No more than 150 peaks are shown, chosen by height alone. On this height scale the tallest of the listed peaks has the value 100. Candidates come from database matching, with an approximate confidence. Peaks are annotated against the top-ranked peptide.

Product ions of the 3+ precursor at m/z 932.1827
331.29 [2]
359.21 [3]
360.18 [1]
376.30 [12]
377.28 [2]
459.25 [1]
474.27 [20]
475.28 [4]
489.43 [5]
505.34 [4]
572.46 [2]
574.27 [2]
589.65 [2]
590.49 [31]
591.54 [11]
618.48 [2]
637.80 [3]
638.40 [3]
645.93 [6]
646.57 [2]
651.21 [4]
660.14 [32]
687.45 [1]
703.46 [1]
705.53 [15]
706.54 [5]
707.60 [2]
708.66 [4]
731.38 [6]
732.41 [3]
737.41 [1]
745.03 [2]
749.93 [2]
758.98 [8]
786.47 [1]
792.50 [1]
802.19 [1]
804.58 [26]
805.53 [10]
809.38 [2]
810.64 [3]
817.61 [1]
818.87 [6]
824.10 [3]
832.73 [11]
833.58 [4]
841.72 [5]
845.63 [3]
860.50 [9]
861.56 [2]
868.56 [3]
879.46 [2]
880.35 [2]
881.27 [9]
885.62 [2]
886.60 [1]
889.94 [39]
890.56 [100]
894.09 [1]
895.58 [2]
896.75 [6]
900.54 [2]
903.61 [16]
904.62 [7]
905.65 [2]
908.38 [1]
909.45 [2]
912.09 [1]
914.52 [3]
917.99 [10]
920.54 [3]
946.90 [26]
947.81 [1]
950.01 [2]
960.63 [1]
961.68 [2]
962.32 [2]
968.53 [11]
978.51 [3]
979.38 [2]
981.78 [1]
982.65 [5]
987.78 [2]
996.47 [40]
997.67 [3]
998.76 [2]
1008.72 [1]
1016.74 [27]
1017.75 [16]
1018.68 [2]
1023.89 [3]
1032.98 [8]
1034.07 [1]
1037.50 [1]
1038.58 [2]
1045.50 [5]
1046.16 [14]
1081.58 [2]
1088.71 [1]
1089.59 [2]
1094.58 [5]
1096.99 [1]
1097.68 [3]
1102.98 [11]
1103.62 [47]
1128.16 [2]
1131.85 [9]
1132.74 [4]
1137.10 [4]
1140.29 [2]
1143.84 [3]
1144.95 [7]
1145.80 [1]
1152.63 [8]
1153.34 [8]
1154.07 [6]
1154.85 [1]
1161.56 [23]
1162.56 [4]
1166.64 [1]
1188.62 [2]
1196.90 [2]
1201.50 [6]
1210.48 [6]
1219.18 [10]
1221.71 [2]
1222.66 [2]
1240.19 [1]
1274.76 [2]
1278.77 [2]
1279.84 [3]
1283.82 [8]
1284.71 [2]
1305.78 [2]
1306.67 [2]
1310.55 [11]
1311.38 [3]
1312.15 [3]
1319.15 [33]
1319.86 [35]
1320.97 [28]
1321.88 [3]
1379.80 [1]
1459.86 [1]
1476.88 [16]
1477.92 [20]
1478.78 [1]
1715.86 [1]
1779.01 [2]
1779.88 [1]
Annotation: [(376.30, "y1 +K(tmt)"), (489.43, "y2 +L"), (590.49, "y3 +T"), (705.53, "y4 +D"), (804.58, "y5 +V"), (903.61, "y6 +V"), (1016.74, "y7 +I"), (1131.85, "y8 +D"), (1278.77, "y9 +F"), (1476.88, "y11 +PT"), (917.99, "y12 2+ +K(tmt)"), (968.53, "y13 2+ +T"), (1032.98, "y14 2+ +E"), (1161.56, "y16 2+ +QE"), (359.21, "b1 +(tmt)-E"), (474.27, "b2 +D"), (731.38, "b4 +QE"), (860.50, "b5 +E"), (660.14, "b7 2+ +TK(tmt)"), (758.98, "b9 2+ +PT"), (832.73, "b10 2+ +F"), (889.94, "b11 2+ +D"), (946.90, "b12 2+ +I"), (996.47, "b13 2+ +V"), (1102.98, "b15 2+ +VD"), (881.27, "b11-H2O 2+"), (377.28, "y1 13C"), (475.28, "b2 13C"), (591.54, "y3 13C"), (706.54, "y4 13C"), (732.41, "b4 13C"), (805.53, "y5 13C"), (861.56, "b5 13C"), (904.62, "y6 13C"), (1017.75, "y7 13C"), (1132.74, "y8 13C")]
Putative IDs:
  (tmt)-EDQEETK(tmt)PTFDIVVDTLK(tmt) (prob. 0.99)
Mods: a TMT 6/10/11-plex tag on the N-terminus, a TMT 6/10/11-plex tag on K7 and a TMT 6/10/11-plex tag on K18
Molecular formula: C116[13C]12H207N24[15N]3O41
Error: +0.2 ppm
Cleavages seen: 15 of 17
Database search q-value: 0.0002
Protein: Sacsin (SACS, Q9NZJ4)
Protein positions: 3259-3276
Measured neutral mass: 2793.526 Da
Stretches of unproven order: Q3-E4, P8-T9

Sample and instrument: Sample origin: Homo sapiens. Protease: trypsin. The instrument in this experiment was Orbitrap Fusion Lumos; ions were fragmented by CID. Fragment masses are of low resolution, good to about 0.5 m/z.